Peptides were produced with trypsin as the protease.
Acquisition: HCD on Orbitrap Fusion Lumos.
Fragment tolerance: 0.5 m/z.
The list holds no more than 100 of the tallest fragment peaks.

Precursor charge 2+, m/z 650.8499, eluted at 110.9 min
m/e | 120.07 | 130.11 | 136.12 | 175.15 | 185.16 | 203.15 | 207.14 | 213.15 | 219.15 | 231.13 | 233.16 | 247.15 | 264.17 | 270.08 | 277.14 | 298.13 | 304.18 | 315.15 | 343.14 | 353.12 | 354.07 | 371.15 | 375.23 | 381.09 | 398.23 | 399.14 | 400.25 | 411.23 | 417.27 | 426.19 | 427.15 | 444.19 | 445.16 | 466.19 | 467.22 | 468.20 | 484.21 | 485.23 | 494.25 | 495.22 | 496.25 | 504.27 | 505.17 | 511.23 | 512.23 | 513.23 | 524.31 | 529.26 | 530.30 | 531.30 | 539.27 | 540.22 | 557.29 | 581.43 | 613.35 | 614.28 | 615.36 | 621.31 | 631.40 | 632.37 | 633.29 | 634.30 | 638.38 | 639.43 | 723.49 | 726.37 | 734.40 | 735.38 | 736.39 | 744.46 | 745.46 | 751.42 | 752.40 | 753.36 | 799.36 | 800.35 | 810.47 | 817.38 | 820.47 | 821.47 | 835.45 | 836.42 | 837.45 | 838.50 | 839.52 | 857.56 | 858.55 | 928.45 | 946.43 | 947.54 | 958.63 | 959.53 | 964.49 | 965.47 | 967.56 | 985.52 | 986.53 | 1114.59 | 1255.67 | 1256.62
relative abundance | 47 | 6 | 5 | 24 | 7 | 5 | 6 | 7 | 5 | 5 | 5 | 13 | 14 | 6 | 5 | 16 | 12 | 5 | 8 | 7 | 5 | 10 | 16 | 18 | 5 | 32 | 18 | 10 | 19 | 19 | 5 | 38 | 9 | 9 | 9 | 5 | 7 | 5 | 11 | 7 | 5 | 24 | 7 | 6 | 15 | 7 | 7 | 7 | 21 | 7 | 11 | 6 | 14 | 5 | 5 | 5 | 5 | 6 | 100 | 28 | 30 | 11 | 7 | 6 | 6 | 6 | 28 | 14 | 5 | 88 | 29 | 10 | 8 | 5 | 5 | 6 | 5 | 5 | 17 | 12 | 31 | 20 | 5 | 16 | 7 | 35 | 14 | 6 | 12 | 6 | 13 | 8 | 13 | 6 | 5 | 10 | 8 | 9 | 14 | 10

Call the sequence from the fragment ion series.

Charge 2+ and m/z 650.8499 put the neutral mass of the precursor at 1299.685 Da.

y series, C-terminal end first, starting from the mass of water plus a proton (19.018):
y1 175.15: +156.13 = R
y2 304.18: +129.03 = E
y3 417.27: +113.09 = L/I
y4 530.30: +113.03 = L/I
y5 631.40: +101.10 = T
y6 744.46: +113.06 = L/I
y7 857.56: +113.10 = L/I
y8 958.63: +101.07 = T
Last y ion to MH+: 342.06 = a gap that fits C(+125.05) + N, or R + W (order open)

b ladder, starting at 1.007 for a proton, read from the N-terminus:
b2 343.14: +342.13 = a gap that fits C(+125.05) + N, or R + W (order open)
b3 444.19: +101.05 = T
b4 557.29: +113.10 = L/I

From these steps alone: {342.13}TLLTLLER. Each L may be isoleucine.

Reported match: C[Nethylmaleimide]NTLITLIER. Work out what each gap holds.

C[Nethylmaleimide]N accounts for the 342.13 gap (calc. 342.100).
Peptide mass: 1299.686 Da (calculated).

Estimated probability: 99%
Ions assigned:
175.15 y1 +R
304.18 y2 +E
417.27 y3 +I
530.30 y4 +L
631.40 y5 +T
744.46 y6 +I
857.56 y7 +L
958.63 y8 +T
343.14 b2 +C[Nethylmaleimide]N
444.19 b3 +T
557.29 b4 +L
613.35 y5-H2O
726.37 y6-H2O
426.19 b3-H2O
539.27 b4-H2O
315.15 a2
529.26 a4
445.16 b3 M+1
531.30 y4 M+1
632.37 y5 M+1
745.46 y6 M+1
858.55 y7 M+1
959.53 y8 M+1